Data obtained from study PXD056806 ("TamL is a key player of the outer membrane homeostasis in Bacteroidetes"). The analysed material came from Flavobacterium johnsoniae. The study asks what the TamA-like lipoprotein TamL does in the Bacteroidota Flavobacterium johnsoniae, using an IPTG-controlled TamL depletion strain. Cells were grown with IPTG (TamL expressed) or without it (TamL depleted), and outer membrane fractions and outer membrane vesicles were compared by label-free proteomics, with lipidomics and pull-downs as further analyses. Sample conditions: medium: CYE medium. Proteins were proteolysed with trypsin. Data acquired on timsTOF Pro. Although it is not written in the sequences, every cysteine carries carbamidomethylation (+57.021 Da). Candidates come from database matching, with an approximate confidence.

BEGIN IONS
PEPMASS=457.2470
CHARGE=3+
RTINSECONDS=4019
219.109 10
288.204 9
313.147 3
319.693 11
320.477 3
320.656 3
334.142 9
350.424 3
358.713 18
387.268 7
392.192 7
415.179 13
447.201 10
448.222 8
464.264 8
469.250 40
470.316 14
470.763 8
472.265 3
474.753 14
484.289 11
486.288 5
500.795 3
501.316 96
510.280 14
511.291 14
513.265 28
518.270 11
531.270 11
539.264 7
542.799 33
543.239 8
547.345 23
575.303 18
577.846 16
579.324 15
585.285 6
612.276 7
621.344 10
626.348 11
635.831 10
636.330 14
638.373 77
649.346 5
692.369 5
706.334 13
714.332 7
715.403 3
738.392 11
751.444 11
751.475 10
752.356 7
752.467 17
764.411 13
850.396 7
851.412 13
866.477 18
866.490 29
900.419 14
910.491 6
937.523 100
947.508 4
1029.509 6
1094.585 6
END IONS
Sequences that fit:
  VDAFADLHNVLR (0.99)
Bond coverage: 8 of 11
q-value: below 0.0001
Protein's organism: Flavobacterium johnsoniae
Assignments: 288.20 y2, 387.27 y3, 501.32 y4, 638.37 y5, 319.69 y5++, 866.49 y7, 937.52 y8, 542.80 y9++, 635.83 y11++, 484.29 y4-NH3, 621.34 y5-NH3, 851.41 b8-H2O, 334.14 DAF internal, 464.26 LHNV internal, 636.33 y11++ isotope